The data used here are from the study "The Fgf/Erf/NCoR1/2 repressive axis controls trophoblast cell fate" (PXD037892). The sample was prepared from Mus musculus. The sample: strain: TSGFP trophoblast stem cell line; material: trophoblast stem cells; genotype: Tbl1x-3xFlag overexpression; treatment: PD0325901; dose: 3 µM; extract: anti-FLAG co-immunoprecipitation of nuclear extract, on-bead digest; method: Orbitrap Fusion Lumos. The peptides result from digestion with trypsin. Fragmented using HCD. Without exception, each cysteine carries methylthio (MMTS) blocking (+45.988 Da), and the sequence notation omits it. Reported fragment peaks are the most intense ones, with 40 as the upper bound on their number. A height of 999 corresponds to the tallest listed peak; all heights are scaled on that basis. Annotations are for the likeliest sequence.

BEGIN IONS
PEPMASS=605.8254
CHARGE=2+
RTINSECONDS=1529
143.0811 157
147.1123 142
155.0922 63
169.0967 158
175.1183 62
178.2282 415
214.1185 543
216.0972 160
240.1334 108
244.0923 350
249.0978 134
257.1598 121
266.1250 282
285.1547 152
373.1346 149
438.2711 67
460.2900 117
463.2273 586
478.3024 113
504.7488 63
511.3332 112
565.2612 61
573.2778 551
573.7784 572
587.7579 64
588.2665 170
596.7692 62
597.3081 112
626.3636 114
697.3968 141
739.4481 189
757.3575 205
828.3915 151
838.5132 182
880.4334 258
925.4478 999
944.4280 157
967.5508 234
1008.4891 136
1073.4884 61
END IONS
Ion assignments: 244.0923 b2; 967.5508 y8; 739.4481 y6; 838.5132 y7; 216.0972 a2; 373.1346 b3; 147.1123 y1; 626.3636 y5; 511.3332 y4; 597.3081 parent-NH3++
Proposed peptide: NEEVIDVHKK (0.99)
Chemical formula: C52H87N15O18
Monoisotopic mass: 1209.6354 Da
Error: +0.7 ppm
Share of listed intensity explained: 21%
Protein match: Nucleolar MIF4G domain-containing protein 1 (Nom1, Q3UFM5)
Position in protein: 340-349
Species: Mus musculus
Precursor neutral mass: 1209.636 Da
Residues the ladder does not order: N1-E2, V7-K9
Likely interfering peptide: AAAAPAGGNPEQR [z=2] - 143.0811 b2; 175.1183 y1; 214.1185 b3; 285.1547 b4; 757.3575 y7; 828.3915 y8; 925.4478 y9